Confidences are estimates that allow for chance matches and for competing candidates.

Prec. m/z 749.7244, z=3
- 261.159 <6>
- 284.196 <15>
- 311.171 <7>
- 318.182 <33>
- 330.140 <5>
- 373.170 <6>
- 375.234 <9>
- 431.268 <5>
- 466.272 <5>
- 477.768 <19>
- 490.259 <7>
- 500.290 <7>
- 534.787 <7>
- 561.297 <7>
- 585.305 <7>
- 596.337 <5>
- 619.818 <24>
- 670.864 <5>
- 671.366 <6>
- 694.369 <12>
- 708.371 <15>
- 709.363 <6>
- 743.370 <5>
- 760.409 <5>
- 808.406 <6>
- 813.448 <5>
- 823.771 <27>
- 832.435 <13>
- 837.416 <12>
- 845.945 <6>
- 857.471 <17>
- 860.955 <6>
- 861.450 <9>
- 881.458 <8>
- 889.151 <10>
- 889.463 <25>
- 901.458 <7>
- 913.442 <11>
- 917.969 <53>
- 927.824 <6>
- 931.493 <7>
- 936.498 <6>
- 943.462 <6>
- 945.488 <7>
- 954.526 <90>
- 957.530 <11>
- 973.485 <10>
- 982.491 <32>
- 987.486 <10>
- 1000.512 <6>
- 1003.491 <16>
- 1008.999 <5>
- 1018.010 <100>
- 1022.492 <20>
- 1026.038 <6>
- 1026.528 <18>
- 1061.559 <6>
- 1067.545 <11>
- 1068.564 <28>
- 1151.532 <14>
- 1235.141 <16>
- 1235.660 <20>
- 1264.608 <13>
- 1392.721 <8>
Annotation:
ion	m/z
b3	284.196
y3	375.234
y4	490.259
y5	561.297
y6	708.371
y7	837.416
y17++	860.955
y17++ iso1	861.450
y18++	889.463
y19++	917.969
y20-H2O++	973.485
y20++	982.491
b21++	987.486
y21-H2O++	1008.999
y21++	1018.010
y10	1022.492
y22++	1067.545
y11	1151.532
y12	1264.608
y13	1392.721
Call: LVAEGGAGSIKLEGGAEFADTVR
Estimated probability: 99%
Theoretical neutral mass: 2246.1543 Da; Mass error: -1.3 ppm; Explained intensity: 42%; Backbone bonds with an ion: 16 of 22; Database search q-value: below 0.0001; Protein match: 3-methyl-2-oxobutanoate hydroxymethyltransferase (panB, Q1DAN9); Protein positions: 105-127; Organism: Myxococcus xanthus; Neutral mass: 2246.151 Da

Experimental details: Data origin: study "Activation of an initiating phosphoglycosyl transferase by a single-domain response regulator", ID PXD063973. The material is from Myxococcus xanthus DK 1622. Conditions of this sample: strain: DK1622 background; material: cells. The sample was digested using trypsin. Instrument and fragmentation method: Orbitrap Exploris 480, HCD.